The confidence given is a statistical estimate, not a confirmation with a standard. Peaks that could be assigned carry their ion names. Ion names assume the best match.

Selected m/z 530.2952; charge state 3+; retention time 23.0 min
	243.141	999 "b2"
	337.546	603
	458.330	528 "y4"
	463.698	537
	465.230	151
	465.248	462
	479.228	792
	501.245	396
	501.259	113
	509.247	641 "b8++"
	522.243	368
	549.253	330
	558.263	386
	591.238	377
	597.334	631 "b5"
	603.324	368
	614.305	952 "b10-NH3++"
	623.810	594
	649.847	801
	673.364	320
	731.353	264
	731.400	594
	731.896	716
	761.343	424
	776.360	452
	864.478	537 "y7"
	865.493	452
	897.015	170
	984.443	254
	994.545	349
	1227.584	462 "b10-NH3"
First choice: KNKPEQYENIVVK (prob. 90%)
Calculated mass: 1587.8621 Da; Error: +1.1 ppm; Intensity explained: 32%; Neutral mass: 1587.864 Da; Residues the ladder does not order: K1-N2, K3-E5, Y7-E8, I10-K13

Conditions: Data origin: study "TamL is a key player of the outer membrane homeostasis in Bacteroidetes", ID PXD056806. Taxonomy: Flavobacterium johnsoniae. Sample conditions: medium: CYE medium. The digest was prepared with trypsin. Spectra from timsTOF Pro.